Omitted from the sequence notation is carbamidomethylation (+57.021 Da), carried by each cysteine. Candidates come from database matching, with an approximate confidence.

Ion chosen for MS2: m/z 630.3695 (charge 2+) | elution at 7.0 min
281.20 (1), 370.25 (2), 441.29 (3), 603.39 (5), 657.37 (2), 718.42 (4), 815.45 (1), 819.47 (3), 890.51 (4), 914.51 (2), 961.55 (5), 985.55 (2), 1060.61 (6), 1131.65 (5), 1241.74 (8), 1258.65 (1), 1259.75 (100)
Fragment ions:
- 603.39: y(6)
- 718.42: y(7) +N[+0.9840]
- 819.47: y(8) +T
- 890.51: y(9) +A
- 961.55: y(10) +A
- 1060.61: y(11) +V
- 1131.65: y(12) +A
- 370.25: b(4)
- 441.29: b(5) +A
- 657.37: b(7) +TN[+0.9840]
- 815.45: b(9) +GT
- 914.51: b(10) +V
- 985.55: b(11) +A
- 281.20: b(3)-H2O
- 1259.75: p
Candidate: KAVAATN[+0.9840]GTVAKK
How sure: 0.99
PTMs: deamidation on N7; Monoisotopic mass: 1258.7245 Da; Precursor error: -0.0 ppm; Explained intensity: 94%; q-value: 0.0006; Precursor neutral mass: 1258.724 Da

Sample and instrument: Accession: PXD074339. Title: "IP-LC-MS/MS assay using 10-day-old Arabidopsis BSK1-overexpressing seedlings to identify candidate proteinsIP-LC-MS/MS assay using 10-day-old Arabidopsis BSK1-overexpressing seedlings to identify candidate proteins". The sample originates from Arabidopsis thaliana. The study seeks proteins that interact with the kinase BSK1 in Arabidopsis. Recorded for this sample: material: seedlings; time: 10 days; extract: anti-GFP immunoprecipitation. The proteins had been digested by trypsin. Instrument: timsTOF Pro, CID.